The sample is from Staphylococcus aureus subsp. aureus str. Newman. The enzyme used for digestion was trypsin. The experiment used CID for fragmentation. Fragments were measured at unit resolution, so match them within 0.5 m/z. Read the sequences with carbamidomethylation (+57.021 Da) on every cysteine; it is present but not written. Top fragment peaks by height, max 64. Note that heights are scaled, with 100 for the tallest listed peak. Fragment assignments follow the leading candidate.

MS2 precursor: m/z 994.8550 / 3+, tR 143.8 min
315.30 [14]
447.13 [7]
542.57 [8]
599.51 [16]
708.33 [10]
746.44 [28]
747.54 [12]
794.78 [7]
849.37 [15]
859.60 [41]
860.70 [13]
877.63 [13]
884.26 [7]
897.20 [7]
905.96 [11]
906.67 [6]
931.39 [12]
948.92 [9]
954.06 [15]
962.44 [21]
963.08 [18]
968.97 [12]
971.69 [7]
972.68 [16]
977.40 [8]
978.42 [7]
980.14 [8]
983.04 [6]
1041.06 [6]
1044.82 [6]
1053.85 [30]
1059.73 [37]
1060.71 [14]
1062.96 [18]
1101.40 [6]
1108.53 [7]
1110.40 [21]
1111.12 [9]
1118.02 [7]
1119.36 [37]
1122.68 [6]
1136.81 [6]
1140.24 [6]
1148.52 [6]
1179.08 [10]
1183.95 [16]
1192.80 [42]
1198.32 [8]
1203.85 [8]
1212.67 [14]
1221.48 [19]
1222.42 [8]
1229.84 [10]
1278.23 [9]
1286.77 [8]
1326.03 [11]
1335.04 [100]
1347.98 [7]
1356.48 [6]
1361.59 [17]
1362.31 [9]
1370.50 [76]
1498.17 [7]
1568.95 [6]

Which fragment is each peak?
315.30 y3
542.57 y5
599.51 y6
746.44 y7
859.60 y8
972.68 y9
1059.73 y10
1229.84 y12
1286.77 y13
931.39 y18++
1122.68 b10
1568.95 b14
849.37 b15++
877.63 b16++
905.96 b17++
962.44 b18++
1062.96 b20++
1119.36 b21++
1192.80 b22++
1221.48 b23++
1278.23 b24++
1335.04 b25++
1370.50 b26++
897.20 b17-H2O++
1053.85 b20-H2O++
1361.59 y26++ or b26-H2O++
747.54 y7 isotope
860.70 y8 isotope
1060.71 y10 isotope

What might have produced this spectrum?
NFDVIHPLDAPYDAQGGLSILFGNIAPK
Probability correct: 99%

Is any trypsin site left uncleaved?
Count: 0.

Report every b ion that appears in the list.
b10, b14, b15, b16, b17, b18, b20, b21, b22, b23, b24, b25 and b26.

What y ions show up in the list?
y3, y5, y6, y7, y8, y9, y10, y12, y13 and y18.

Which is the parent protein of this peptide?
Dihydroxy-acid dehydratase (ilvD, A6QIQ0), residues 360 to 387.